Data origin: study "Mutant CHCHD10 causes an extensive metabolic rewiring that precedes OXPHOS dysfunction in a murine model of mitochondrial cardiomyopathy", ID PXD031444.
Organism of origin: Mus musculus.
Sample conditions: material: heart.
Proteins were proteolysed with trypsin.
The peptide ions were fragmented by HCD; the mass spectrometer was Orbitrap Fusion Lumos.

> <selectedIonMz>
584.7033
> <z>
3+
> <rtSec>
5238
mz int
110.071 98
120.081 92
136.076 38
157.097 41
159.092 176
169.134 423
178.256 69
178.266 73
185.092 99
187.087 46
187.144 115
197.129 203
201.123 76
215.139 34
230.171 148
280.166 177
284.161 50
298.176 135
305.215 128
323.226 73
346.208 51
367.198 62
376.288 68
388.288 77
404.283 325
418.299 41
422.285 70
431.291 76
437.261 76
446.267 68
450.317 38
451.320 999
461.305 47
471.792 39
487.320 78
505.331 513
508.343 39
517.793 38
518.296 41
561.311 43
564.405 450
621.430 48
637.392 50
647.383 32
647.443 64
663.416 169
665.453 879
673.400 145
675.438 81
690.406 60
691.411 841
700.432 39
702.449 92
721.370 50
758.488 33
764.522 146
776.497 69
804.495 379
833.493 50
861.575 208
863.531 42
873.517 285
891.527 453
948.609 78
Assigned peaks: {"157.097": "internal-SP-CO", "159.092": "Imm-W", "169.134": "internal-PV-CO", "185.092": "internal-SP", "187.144": "internal-TL-CO", "197.129": "internal-PV", "201.123": "internal-IS", "215.139": "internal-TL", "280.166": "internal-ISP-H2O", "284.161": "internal-SPV", "298.176": "internal-ISP", "305.215": "whole tag", "376.288": "a1", "404.283": "b1", "422.285": "y5-H2O++", "431.291": "y5++", "451.320": "y1", "487.320": "b2-H2O", "505.331": "b2", "564.405": "y2", "647.443": "y3-H2O", "663.416": "a3", "665.453": "y3", "673.400": "b3-H2O", "691.411": "b3", "764.522": "y4", "776.497": "a4", "804.495": "b4", "861.575": "y5", "863.531": "a5", "873.517": "b5-H2O", "891.527": "b5", "948.609": "y6"}
Proposed sequence: [TMTpro]-VTWISPVTLK[TMTpro]
Posterior probability: 99%
Modified residues: a TMTpro tag on the N-terminus and a TMTpro tag on K10
Matched intensity: 81%
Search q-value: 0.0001
Neutral mass: 1751.088 Da
Order not fixed by the main ion series: none